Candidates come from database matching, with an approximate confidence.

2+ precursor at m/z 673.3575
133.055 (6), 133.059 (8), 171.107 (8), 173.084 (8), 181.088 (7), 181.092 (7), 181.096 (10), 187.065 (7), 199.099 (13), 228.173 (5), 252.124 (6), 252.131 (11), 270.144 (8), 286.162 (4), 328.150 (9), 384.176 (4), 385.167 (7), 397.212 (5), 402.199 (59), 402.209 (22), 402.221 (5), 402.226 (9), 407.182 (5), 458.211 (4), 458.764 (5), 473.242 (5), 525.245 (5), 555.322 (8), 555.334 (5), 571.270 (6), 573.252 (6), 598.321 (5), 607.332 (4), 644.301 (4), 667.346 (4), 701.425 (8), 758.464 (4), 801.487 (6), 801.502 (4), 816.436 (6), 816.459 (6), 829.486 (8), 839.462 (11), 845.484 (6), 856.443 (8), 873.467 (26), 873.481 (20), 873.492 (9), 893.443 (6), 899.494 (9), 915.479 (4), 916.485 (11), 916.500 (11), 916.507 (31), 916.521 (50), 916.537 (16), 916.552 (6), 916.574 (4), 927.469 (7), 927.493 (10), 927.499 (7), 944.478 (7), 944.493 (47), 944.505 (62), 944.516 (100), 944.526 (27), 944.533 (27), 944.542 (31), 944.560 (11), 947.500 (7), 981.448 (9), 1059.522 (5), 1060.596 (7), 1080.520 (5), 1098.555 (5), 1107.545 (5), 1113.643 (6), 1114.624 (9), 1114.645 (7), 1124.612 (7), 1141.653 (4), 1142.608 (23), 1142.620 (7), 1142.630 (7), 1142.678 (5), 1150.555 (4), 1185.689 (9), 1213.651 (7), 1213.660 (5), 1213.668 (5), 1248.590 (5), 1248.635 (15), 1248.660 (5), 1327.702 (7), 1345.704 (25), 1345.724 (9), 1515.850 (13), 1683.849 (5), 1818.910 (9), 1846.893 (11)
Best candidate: DAVLRFNGAPTAN
ID confidence: 99%
PTMs: none; Chemical formula: C58H92N18O19; Theoretical neutral mass: 1344.6786 Da; Mass error: +16.2 ppm; Share of listed intensity explained: 27%; Bond coverage: 9 of 12; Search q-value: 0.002; From protein: Beta-galactoside alpha-2,6-sialyltransferase 1 (ST6GAL1, P15907); Location: 206-218; Precursor neutral mass: 1344.700 Da; Stretches of unproven order: D1-A2, V3-L4, P10-T11
Assigned peaks: 133.059 = y1, 187.065 = b2, 252.131 = int. APT-H2O, 270.144 = int. APT, 384.176 = y4-H2O, 385.167 = y4-NH3, 402.199 = y4, 473.242 = y5, 555.322 = b5, 598.321 = b12-H2O²⁺, 607.332 = b12²⁺, 644.301 = y7, 816.436 = b7, 856.443 = b8-NH3, 873.467 = b8, 916.500 = a9, 927.469 = b9-NH3, 944.493 = b9, 947.500 = y9, 1124.612 = b11-H2O, 1141.653 = y11-H2O, 1142.608 = b11, 1213.651 = b12, 1345.704 = precursor

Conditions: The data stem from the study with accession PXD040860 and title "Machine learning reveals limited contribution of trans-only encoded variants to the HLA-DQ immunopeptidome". Organism(s): Homo sapiens. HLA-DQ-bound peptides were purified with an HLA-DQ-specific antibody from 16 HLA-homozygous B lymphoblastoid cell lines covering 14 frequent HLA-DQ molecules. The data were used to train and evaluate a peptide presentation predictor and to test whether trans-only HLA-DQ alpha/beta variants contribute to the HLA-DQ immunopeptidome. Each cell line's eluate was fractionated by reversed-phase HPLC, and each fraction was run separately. Recorded for this sample: run type: fraction series; strain: IHW09061; material: HLA-homozygous B lymphoblastoid cells; medium: RPMI with 15% fetal bovine serum and sodium pyruvate; extract: HLA-DQ-bound peptides (SPVL3 antibody affinity eluate); fraction: RP-HPLC fraction 19. No enzymatic digestion preceded the measurement of these peptides. Source instrument: TripleTOF 5600.